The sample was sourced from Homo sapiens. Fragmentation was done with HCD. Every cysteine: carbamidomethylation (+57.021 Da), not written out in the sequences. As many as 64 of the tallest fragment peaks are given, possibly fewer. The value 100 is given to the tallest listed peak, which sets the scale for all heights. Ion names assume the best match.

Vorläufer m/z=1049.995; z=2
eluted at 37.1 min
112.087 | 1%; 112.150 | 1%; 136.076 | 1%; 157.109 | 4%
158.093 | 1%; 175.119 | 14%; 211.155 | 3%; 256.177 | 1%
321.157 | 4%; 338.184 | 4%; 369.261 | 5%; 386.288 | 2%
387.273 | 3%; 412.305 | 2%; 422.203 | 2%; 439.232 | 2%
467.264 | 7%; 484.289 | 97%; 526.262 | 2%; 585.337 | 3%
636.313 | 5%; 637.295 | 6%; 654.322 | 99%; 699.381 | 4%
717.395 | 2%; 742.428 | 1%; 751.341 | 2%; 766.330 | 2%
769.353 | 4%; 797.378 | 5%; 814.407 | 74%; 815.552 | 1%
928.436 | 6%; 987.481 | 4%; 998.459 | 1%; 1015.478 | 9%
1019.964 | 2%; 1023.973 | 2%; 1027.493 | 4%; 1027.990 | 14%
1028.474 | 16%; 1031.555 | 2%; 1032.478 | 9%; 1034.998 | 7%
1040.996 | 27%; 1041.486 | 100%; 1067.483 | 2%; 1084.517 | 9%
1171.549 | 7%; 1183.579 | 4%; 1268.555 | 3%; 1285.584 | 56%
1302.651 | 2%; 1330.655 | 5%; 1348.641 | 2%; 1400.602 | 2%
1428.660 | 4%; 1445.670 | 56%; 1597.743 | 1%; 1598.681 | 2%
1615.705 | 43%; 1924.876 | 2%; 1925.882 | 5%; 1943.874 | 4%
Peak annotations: {"y1": 175.119, "y2": 338.184, "y3": 439.232, "y4": 526.262, "y5": 654.322, "y6": 769.353, "y9": 1084.517, "y10": 1171.549, "y11": 1285.584, "y12": 1400.602, "y14": 1615.705, "b2": 256.177, "b3": 369.261, "b4": 484.289, "b5": 585.337, "b6": 699.381, "b7": 814.407, "b9": 1015.478, "b11": 1183.579, "b12": 1330.655, "b13": 1445.670, "b17": 1924.876, "y1-H2O": 157.109, "y1-NH3": 158.093, "y2-NH3": 321.157, "y3-NH3": 422.203, "y5-H2O": 636.313, "y5-NH3": 637.295, "y6-H2O": 751.341, "y9-NH3": 1067.483, "y11-NH3": 1268.555, "y14-NH3": 1598.681, "b4-NH3": 467.264, "b7-NH3": 797.378, "b9-NH3": 998.459, "a12": 1302.651, "precursor-H2O^2+": 1040.996, "precursor-NH3^2+": 1041.486, "Imm-R-NH3": 112.087, "Imm-Y": 136.076}
Leading candidate: RVLDTNDNSPAFDQSTYR
ID confidence: high, 99%
Next best: -
Modifications: none; Calculated mass: 2097.9716 Da; Share of listed intensity explained: 88%; Cleavages seen: 15 of 17; From protein: Protocadherin alpha-C2 (PCDHAC2, Q9Y5I4); Protein positions: 246-263; Protein's organism: Homo sapiens; Observed mass: 2097.975 Da